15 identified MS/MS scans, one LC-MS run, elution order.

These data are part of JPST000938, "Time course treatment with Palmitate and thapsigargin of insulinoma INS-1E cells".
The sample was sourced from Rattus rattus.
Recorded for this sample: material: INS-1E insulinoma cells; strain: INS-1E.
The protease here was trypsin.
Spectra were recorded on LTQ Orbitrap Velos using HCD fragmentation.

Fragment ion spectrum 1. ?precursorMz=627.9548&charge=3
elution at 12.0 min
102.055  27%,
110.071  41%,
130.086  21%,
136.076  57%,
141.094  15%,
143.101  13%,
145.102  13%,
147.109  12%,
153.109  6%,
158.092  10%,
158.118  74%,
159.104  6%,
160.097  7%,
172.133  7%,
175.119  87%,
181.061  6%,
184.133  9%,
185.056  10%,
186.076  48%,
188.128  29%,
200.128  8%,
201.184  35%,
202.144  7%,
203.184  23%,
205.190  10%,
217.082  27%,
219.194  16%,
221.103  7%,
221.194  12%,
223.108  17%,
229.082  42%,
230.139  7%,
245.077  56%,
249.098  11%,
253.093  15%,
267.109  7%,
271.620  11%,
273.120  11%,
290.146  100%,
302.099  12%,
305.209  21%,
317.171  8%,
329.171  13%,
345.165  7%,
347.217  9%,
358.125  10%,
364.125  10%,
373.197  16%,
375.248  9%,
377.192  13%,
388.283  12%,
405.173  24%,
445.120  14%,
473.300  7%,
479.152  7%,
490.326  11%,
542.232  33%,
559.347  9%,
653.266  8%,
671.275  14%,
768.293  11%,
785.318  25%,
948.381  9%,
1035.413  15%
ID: (+42.01)-ADEGK(+304.21)SYNEHDDR
Assignment confidence: confident
Close rivals: none
Chemical formula: C70[13C]7H116N23[15N]O31; Precursor mass error: -0.9 ppm
Annotated peaks:
mz,ion
175.119,y1
290.146,y2
405.173,y3
542.232,y4
271.620,y4^2
671.275,y5
785.318,y6
948.381,y7
1035.413,y8
229.082,b2
358.125,b3
158.092,y1-NH3
273.120,y2-NH3
653.266,y5-H2O
768.293,y6-NH3
217.082,int DE-CO
245.077,int DE
249.098,int EH-H2O
253.093,int HD
267.109,int EH
302.099,int DEG
490.326,int GK(+304.21)
102.055,imm(E)
110.071,imm(H)
136.076,imm(Y)
305.209,tag ion

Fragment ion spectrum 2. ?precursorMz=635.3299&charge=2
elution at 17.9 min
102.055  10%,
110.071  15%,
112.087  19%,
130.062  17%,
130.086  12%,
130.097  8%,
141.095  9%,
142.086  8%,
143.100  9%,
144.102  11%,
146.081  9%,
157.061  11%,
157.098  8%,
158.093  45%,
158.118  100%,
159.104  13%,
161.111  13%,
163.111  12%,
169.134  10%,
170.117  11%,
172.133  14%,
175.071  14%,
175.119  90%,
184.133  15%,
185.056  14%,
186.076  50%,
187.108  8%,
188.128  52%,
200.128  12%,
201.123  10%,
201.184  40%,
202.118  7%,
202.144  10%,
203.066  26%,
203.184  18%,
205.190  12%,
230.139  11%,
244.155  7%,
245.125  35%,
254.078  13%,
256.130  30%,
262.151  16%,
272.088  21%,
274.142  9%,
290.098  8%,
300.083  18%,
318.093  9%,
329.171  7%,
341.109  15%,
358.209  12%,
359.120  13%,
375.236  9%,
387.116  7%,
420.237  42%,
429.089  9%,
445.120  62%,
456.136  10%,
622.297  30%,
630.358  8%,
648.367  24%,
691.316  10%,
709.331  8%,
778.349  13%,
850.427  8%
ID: (+304.21)-DSDSSVLSR
Assignment confidence: confident
Close rivals: none
Chemical formula: C44[13C]7H88N15[15N]O21; Precursor mass error: -4.9 ppm
Annotated peaks:
mz,ion
175.119,y1
262.151,y2
375.236,y3
648.367,y6
850.427,y8
420.237,b1
622.297,b3
709.331,b4
158.093,y1-NH3
245.125,y2-NH3
358.209,y3-NH3
630.358,y6-H2O
691.316,b4-H2O
778.349,b5-H2O
256.130,int SSV-H2O
272.088,int SDS-H2O
274.142,int SSV
290.098,int SDS
112.087,imm(R-NH3)

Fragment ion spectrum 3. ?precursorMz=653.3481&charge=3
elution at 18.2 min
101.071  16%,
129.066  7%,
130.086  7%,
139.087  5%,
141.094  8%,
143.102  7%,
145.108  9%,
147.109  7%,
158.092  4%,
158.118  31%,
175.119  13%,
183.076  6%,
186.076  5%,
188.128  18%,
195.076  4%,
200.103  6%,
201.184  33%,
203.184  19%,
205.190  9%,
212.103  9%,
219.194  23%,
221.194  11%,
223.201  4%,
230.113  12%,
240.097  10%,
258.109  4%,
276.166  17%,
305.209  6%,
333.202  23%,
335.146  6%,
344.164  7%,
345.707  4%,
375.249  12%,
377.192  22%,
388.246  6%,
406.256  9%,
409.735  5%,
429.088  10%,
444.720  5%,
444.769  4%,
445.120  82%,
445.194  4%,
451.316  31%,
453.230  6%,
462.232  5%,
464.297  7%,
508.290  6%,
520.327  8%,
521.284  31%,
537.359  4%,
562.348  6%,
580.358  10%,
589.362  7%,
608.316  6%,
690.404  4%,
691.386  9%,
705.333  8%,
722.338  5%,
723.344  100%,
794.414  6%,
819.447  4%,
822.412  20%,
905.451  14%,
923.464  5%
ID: (+304.21)-TDSDVTQAQQEK(+304.21)
Assignment confidence: confident
Close rivals: none
Chemical formula: C67[13C]14H136N22[15N]2O31; Precursor mass error: +0.6 ppm
Annotated peaks:
mz,ion
451.316,y1
580.358,y2
406.256,b1
521.284,b2
608.316,b3
723.344,b4
822.412,b5
923.464,b6
562.348,y2-H2O
690.404,y3-H2O
691.386,y3-NH3
345.707,y3-H2O^2
819.447,y4-NH3
409.735,y4-H2O^2
705.333,b4-H2O
905.451,b6-H2O
794.414,a5
101.071,imm(Q)
305.209,tag ion

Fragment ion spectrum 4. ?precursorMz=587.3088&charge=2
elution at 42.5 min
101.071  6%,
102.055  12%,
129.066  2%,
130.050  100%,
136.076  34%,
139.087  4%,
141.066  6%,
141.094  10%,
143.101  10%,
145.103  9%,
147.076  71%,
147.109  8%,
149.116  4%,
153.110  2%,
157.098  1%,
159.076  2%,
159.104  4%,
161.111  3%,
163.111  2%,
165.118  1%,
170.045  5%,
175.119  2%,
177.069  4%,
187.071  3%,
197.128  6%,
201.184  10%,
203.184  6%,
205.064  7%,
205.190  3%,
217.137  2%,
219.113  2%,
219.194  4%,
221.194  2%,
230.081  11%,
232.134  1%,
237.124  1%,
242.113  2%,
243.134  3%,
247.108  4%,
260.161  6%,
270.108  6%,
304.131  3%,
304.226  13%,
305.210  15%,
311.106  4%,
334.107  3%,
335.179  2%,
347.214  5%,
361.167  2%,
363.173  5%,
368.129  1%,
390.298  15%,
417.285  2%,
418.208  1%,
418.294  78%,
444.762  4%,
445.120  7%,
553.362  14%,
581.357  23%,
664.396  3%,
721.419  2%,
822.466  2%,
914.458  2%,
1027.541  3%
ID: (+304.21)-LYM(+15.99)GEIQ
Assignment confidence: confident
Close rivals: none
Chemical formula: C45[13C]7H84N11[15N]O16S; Precursor mass error: -2.0 ppm
Annotated peaks:
mz,ion
147.076,y1
260.161,y2
418.294,b1
581.357,b2
914.458,b5
1027.541,b6
129.066,y1-H2O
130.050,y1-NH3
243.134,y2-NH3
664.396,b3-CH4SO
721.419,b4-CH4SO
390.298,a1
553.362,a2
159.076,int GE-CO
177.069,int M(+15.99)G-CO
187.071,int GE
205.064,int M(+15.99)G
311.106,int YM(+15.99)
334.107,int M(+15.99)GE
368.129,int YM(+15.99)G
101.071,imm(Q)
102.055,imm(E)
136.076,imm(Y)
305.210,tag ion

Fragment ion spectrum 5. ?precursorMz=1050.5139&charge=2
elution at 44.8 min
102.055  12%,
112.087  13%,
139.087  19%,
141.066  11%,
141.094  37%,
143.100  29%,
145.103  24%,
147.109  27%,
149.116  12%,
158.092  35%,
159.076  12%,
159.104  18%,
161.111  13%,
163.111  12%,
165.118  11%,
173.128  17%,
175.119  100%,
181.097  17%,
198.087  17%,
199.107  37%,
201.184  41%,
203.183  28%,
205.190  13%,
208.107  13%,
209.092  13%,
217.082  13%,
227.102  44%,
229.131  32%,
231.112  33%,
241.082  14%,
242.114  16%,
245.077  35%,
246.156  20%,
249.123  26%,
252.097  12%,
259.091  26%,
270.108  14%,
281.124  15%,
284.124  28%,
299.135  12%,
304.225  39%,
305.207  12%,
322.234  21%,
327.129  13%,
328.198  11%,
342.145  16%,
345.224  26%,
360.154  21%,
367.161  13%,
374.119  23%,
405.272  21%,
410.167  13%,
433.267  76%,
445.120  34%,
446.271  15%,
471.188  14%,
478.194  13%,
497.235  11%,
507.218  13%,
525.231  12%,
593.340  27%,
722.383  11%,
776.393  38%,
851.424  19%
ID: (+304.21)-QPEGTGM(+15.99)IDEEFTVAR
Assignment confidence: confident
Close rivals: none
Chemical formula: C82[13C]7H142N23[15N]O32S; Precursor mass error: -0.7 ppm
Annotated peaks:
mz,ion
175.119,y1
246.156,y2
345.224,y3
446.271,y4
593.340,y5
722.383,y6
851.424,y7
433.267,b1
158.092,y1-NH3
229.131,y2-NH3
328.198,y3-NH3
405.272,a1
284.124,int PEG
374.119,int DEE
102.055,imm(E)
112.087,imm(R-NH3)
305.207,tag ion

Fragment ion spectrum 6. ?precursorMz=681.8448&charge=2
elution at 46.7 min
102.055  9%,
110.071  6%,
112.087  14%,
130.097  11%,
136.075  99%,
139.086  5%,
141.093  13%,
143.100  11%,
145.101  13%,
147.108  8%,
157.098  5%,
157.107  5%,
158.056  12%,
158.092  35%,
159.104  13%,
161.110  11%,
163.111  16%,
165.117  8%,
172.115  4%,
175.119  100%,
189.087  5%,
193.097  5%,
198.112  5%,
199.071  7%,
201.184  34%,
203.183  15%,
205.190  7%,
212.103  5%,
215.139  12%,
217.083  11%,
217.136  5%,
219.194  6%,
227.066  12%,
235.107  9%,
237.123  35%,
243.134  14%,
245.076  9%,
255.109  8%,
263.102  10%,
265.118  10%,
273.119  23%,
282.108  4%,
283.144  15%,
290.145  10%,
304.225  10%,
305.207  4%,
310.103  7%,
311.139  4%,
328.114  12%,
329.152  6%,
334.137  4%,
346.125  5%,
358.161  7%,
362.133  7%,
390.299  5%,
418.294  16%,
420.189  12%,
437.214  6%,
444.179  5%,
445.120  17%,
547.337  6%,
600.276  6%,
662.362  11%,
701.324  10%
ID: (+304.21)-LEDTYFDR
Assignment confidence: confident
Close rivals: none
Chemical formula: C54[13C]7H91N14[15N]O20; Precursor mass error: -1.4 ppm
Annotated peaks:
mz,ion
175.119,y1
290.145,y2
437.214,y3
600.276,y4
701.324,y5
418.294,b1
547.337,b2
662.362,b3
157.107,y1-H2O
158.092,y1-NH3
273.119,y2-NH3
420.189,y3-NH3
390.299,a1
189.087,int DT-CO
199.071,int DT-H2O
217.083,int DT
227.066,int ED-H2O
235.107,int FD-CO
237.123,int TY-CO
245.076,int ED
263.102,int FD
265.118,int TY
283.144,int YF-CO
311.139,int YF
328.114,int EDT-H2O
346.125,int EDT
102.055,imm(E)
112.087,imm(R-NH3)
136.075,imm(Y)
305.207,tag ion

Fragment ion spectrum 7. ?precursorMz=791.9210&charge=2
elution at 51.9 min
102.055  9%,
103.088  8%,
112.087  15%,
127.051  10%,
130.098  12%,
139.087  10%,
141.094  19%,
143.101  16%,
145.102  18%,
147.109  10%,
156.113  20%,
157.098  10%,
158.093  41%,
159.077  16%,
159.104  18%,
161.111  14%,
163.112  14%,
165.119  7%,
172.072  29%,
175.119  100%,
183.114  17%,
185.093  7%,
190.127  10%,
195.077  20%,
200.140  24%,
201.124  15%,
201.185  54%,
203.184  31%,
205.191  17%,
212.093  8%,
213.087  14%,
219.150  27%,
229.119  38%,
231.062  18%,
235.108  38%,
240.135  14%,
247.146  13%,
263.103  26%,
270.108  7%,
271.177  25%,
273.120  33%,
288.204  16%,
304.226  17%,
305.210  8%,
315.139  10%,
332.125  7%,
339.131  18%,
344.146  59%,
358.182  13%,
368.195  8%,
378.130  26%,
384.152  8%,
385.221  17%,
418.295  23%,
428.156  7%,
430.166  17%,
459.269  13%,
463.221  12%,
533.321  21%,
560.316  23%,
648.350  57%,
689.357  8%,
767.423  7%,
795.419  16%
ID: (+304.21)-LDDFVETGNIR
Assignment confidence: confident
Close rivals: none
Chemical formula: C62[13C]7H111N18[15N]O23; Precursor mass error: -2.0 ppm
Annotated peaks:
mz,ion
175.119,y1
288.204,y2
459.269,y4
560.316,y5
689.357,y6
418.295,b1
533.321,b2
648.350,b3
795.419,b4
158.093,y1-NH3
271.177,y2-NH3
385.221,y3-NH3
767.423,a4
273.120,int TGN
378.130,int DDF
102.055,imm(E)
112.087,imm(R-NH3)
305.210,tag ion

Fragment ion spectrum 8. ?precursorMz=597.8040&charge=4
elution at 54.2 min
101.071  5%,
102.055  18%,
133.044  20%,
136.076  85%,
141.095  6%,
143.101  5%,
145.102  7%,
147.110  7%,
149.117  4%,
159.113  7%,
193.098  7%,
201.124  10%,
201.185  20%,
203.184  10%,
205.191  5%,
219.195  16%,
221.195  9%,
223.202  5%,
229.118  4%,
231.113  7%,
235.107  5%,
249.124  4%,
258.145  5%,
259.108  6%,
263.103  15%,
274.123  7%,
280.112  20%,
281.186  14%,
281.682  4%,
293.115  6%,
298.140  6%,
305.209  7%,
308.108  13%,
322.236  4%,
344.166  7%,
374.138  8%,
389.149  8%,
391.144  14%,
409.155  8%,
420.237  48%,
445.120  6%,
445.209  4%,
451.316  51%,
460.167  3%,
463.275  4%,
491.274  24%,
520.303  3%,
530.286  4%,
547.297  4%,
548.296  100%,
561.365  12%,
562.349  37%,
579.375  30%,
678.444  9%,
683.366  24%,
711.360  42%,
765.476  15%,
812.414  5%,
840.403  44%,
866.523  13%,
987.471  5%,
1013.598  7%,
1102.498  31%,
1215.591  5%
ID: (+304.21)-DAGYEFDIC(+57.02)FTSVQK(+304.21)
Assignment confidence: confident
Close rivals: none
Chemical formula: C93[13C]14H162N24[15N]2O33S; Precursor mass error: -2.5 ppm
Annotated peaks:
mz,ion
451.316,y1
579.375,y2
678.444,y3
765.476,y4
866.523,y5
1013.598,y6
420.237,b1
491.274,b2
548.296,b3
711.360,b4
840.403,b5
987.471,b6
1102.498,b7
1215.591,b8
561.365,y2-H2O
562.349,y2-NH3
281.682,y2-NH3^2
530.286,b3-H2O
520.303,a3
683.366,a4
812.414,a5
201.124,int DI-CO
229.118,int DI
231.113,int FT-H2O
235.107,int FD-CO
249.124,int FT
263.103,int FD
274.123,int IC(+57.02)
280.112,int C(+57.02)F-CO
293.115,int YE
308.108,int C(+57.02)F
389.149,int DIC(+57.02)
391.144,int C(+57.02)FT-H2O
409.155,int C(+57.02)FT
101.071,imm(Q)
102.055,imm(E)
133.044,imm(C(cam))
136.076,imm(Y)
305.209,tag ion

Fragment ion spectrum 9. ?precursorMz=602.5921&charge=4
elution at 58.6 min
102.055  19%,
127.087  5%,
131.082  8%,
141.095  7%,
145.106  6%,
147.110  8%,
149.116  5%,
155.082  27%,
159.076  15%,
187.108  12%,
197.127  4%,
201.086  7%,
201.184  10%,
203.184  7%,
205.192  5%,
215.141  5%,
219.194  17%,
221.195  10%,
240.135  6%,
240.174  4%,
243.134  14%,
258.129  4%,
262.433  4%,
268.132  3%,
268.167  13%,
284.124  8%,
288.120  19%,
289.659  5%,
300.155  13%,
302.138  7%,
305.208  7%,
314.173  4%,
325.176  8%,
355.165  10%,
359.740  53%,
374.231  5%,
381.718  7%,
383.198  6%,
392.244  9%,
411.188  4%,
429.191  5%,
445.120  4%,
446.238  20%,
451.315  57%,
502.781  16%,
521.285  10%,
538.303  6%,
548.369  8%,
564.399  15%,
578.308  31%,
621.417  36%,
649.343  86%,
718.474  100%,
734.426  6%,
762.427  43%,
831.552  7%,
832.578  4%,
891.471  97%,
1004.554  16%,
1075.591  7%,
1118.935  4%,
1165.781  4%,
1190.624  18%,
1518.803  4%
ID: (+304.21)-SEGALELADVSAELPGLK(+304.21)
Assignment confidence: confident
Close rivals: none
Chemical formula: C92[13C]14H179N25[15N]2O35; Precursor mass error: -3.1 ppm
Annotated peaks:
mz,ion
451.315,y1
564.399,y2
621.417,y3
718.474,y4
359.740,y4^2
831.552,y5
392.244,b1
521.285,b2
578.308,b3
649.343,b4
762.427,b5
891.471,b6
1004.554,b7
1075.591,b8
1190.624,b9
734.426,a5
127.087,int PG-CO
131.082,int SA-CO
155.082,int PG
159.076,int SA
187.108,int VS
201.086,int AE
215.141,int LE-CO
243.134,int LE
268.167,int LPG
284.124,int DVS-H2O
288.120,int SAE
300.155,int LAD
302.138,int DVS
314.173,int ALE
429.191,int ELAD
102.055,imm(E)
305.208,tag ion

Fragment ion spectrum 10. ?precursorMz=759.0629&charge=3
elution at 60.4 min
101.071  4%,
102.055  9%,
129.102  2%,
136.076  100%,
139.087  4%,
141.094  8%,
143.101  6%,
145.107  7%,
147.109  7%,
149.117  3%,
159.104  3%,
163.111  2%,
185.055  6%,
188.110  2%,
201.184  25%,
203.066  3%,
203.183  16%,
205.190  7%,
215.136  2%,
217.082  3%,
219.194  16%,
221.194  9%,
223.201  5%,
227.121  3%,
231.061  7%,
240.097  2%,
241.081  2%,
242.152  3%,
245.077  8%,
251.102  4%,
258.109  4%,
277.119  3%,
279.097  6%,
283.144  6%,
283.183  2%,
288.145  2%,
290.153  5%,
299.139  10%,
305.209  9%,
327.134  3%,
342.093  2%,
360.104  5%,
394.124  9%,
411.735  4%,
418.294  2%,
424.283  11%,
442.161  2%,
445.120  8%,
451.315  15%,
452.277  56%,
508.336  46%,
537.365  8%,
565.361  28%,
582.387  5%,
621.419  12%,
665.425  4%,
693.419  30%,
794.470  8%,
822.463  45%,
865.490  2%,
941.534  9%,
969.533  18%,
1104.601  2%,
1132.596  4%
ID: (+304.21)-FLQEFYYDDELGK(+304.21)
Assignment confidence: confident
Close rivals: none
Chemical formula: C93[13C]14H155N21[15N]2O31; Precursor mass error: -0.0 ppm
Annotated peaks:
mz,ion
451.315,y1
508.336,y2
621.419,y3
865.490,y5
452.277,b1
565.361,b2
693.419,b3
822.463,b4
969.533,b5
1132.596,b6
424.283,a1
537.365,a2
665.425,a3
794.470,a4
941.534,a5
1104.601,a6
203.066,int DD-CO
217.082,int DE-CO
231.061,int DD
240.097,int QE-H2O
242.152,int LQ
245.077,int DE
251.102,int YD-CO
258.109,int QE
277.119,int EF
279.097,int YD
299.139,int YY-CO
327.134,int YY
342.093,int DDE-H2O
360.104,int DDE
394.124,int YDD
442.161,int YYD
101.071,imm(Q)
102.055,imm(E)
136.076,imm(Y)
305.209,tag ion

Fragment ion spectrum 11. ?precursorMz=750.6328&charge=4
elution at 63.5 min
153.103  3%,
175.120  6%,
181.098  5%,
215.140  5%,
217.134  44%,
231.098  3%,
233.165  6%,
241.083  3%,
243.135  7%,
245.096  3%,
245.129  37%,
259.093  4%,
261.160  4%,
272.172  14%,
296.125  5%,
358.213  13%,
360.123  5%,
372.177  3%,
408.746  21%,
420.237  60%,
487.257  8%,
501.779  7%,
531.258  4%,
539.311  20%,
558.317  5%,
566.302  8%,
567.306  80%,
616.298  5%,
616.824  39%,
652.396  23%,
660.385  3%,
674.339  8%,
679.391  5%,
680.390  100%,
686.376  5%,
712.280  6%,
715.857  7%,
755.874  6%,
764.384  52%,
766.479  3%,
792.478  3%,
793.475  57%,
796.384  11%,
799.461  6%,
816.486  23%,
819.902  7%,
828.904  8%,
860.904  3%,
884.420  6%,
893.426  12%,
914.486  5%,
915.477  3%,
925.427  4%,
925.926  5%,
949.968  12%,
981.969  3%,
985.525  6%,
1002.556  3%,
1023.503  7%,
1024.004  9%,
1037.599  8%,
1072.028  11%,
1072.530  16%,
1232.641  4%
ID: (+304.21)-DFLLPFLEEPM(+15.99)DTEADLQFRPR
Assignment confidence: confident
Close rivals: none
Chemical formula: C129[13C]7H207N32[15N]O41S; Precursor mass error: -1.1 ppm
Annotated peaks:
mz,ion
175.120,y1
272.172,y2
816.486,y6
408.746,y6^2
1002.556,y8
501.779,y8^2
566.302,y9^2
1232.641,y10
616.824,y10^2
674.339,y11^2
796.384,y13^2
531.258,y13^3
860.904,y14^2
925.427,y15^2
981.969,y16^2
420.237,b1
567.306,b2
680.390,b3
793.475,b4
1037.599,b6
558.317,y4-NH3
686.376,y5-NH3
799.461,y6-NH3
914.486,y7-NH3
985.525,y8-NH3
764.384,y13-CH4SO^2
828.904,y14-CH4SO^2
893.426,y15-CH4SO^2
949.968,y16-CH4SO^2
539.311,a2
652.396,a3
215.140,int LE-CO
217.134,int PF-CO
231.098,int TE
233.165,int FL-CO
241.083,int EE-H2O
243.135,int LE
245.096,int PM(+15.99)
245.129,int PF
259.093,int EE
261.160,int FL
358.213,int LPF
360.123,int PM(+15.99)D
372.177,int LEE
487.257,int PFLE
616.298,int PFLEE
915.477,y7-NH3 isotope
925.926,y15^2 isotope

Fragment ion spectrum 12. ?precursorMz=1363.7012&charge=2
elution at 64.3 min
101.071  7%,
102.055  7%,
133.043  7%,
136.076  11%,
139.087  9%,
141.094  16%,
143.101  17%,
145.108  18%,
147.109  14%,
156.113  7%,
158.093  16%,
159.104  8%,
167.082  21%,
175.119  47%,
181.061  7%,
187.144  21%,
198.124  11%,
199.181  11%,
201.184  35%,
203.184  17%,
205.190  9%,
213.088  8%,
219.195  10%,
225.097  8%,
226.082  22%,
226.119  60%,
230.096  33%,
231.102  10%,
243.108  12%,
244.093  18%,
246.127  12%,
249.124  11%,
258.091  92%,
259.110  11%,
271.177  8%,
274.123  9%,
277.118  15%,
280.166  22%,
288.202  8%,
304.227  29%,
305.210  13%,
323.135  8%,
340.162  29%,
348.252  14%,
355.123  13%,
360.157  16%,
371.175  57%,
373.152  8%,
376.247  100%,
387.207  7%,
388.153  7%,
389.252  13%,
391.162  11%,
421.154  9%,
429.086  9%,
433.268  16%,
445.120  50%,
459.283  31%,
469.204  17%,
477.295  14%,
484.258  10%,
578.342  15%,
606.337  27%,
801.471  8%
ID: (+304.21)-ATEYPC(+57.02)LLILDPQNEFETLR
Assignment confidence: probable
Close rivals: none
Chemical formula: C115[13C]7H192N29[15N]O38S; Precursor mass error: -2.2 ppm
Annotated peaks:
mz,ion
175.119,y1
288.202,y2
389.252,y3
376.247,b1
477.295,b2
606.337,b3
158.093,y1-NH3
271.177,y2-NH3
459.283,b2-H2O
348.252,a1
578.342,a3
340.162,int PQN
371.175,int PC(+57.02)L
373.152,int NEF-H2O
387.207,int C(+57.02)LL
391.162,int NEF
421.154,int YPC(+57.02)
469.204,int PQNE
484.258,int PC(+57.02)LL
101.071,imm(Q)
102.055,imm(E)
133.043,imm(C(cam))
136.076,imm(Y)
305.210,tag ion

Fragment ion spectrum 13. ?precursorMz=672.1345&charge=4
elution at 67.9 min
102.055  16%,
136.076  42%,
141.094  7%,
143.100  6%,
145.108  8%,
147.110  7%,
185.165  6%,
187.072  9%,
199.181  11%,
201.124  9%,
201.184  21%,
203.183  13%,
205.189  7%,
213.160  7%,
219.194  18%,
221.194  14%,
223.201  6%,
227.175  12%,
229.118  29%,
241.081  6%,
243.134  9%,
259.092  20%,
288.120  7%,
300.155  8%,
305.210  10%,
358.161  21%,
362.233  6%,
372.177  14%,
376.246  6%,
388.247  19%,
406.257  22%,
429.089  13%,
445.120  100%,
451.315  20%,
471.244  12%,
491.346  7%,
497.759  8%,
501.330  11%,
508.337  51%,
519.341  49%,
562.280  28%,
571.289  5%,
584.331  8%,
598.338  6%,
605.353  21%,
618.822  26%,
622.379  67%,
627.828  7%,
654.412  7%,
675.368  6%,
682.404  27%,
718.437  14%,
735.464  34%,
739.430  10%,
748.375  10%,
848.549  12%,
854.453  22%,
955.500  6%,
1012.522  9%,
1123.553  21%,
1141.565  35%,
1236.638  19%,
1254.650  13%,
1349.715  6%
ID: (+304.21)-TLYGDTGELIVEELLLNGK(+304.21)
Assignment confidence: confident
Close rivals: none
Chemical formula: C107[13C]14H201N27[15N]2O38; Precursor mass error: -0.3 ppm
Annotated peaks:
mz,ion
451.315,y1
508.337,y2
622.379,y3
735.464,y4
848.549,y5
406.257,b1
519.341,b2
682.404,b3
739.430,b4
854.453,b5
955.500,b6
1012.522,b7
1141.565,b8
1254.650,b9
605.353,y3-NH3
718.437,y4-NH3
501.330,b2-H2O
1123.553,b8-H2O
1236.638,b9-H2O
1349.715,b10-H2O
491.346,a2
654.412,a3
185.165,int IV-CO
187.072,int GE
199.181,int LI-CO
201.124,int VE-CO
213.160,int IV
227.175,int LI
229.118,int VE
241.081,int EE-H2O
243.134,int EL
259.092,int EE
288.120,int TGE
300.155,int GEL
358.161,int VEE
372.177,int EEL
471.244,int IVEE
102.055,imm(E)
136.076,imm(Y)
305.210,tag ion

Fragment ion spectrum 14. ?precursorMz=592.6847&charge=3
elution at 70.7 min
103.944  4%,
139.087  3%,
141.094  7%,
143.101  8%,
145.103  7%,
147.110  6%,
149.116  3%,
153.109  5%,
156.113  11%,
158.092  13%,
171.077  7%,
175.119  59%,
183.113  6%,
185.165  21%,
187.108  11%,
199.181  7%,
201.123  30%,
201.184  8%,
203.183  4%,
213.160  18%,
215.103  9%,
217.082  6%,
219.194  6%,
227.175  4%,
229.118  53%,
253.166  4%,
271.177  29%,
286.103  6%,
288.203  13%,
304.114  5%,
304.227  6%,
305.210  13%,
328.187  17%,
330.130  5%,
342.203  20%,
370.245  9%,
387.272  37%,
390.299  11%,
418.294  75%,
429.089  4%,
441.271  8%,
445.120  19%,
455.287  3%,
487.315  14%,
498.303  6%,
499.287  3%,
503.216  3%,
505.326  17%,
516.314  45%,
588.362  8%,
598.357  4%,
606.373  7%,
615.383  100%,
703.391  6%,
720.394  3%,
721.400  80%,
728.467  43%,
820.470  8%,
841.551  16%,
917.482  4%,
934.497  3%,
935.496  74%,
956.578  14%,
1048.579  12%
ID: (+304.21)-LSTDVDLIVEVLR
Assignment confidence: confident
Close rivals: none
Chemical formula: C72[13C]7H138N19[15N]O25; Precursor mass error: -1.4 ppm
Annotated peaks:
mz,ion
175.119,y1
288.203,y2
387.272,y3
516.314,y4
615.383,y5
728.467,y6
841.551,y7
956.578,y8
418.294,b1
505.326,b2
606.373,b3
721.400,b4
820.470,b5
935.496,b6
1048.579,b7
158.092,y1-NH3
271.177,y2-NH3
370.245,y3-NH3
498.303,y4-H2O
499.287,y4-NH3
598.357,y5-NH3
487.315,b2-H2O
588.362,b3-H2O
703.391,b4-H2O
917.482,b6-H2O
390.299,a1
185.165,int IV-CO
187.108,int DV-CO
199.181,int LI-CO
201.123,int DL-CO
213.160,int IV
215.103,int DV
217.082,int TD
227.175,int LI
229.118,int DL
286.103,int STD-H2O
304.114,int STD
328.187,int VDL
330.130,int DVD
342.203,int DLI
441.271,int VDLI
455.287,int LIVE
305.210,tag ion

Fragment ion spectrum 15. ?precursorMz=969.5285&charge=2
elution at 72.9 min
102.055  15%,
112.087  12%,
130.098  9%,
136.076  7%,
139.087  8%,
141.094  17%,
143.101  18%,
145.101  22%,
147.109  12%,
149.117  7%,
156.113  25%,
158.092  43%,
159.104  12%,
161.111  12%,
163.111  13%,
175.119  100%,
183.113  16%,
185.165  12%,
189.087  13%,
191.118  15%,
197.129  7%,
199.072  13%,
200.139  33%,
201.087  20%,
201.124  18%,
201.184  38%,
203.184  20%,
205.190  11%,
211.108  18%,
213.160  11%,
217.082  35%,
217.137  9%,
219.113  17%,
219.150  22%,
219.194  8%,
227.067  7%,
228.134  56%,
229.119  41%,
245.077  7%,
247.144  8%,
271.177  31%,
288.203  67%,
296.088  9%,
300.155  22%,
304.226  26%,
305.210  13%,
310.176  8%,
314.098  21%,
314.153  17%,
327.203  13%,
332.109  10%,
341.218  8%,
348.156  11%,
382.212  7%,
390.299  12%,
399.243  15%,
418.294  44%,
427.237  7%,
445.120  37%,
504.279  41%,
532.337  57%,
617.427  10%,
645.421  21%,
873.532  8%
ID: (+304.21)-LNLVEAFVEDSELR
Assignment confidence: confident
Close rivals: none
Chemical formula: C79[13C]7H140N21[15N]O28; Precursor mass error: +0.6 ppm
Annotated peaks:
mz,ion
175.119,y1
288.203,y2
504.279,y4
418.294,b1
532.337,b2
645.421,b3
873.532,b5
158.092,y1-NH3
271.177,y2-NH3
399.243,y3-H2O
390.299,a1
617.427,a3
300.155,int VEA
314.098,int EDS-H2O
327.203,int NLV
332.109,int EDS
348.156,int EAF
102.055,imm(E)
112.087,imm(R-NH3)
305.210,tag ion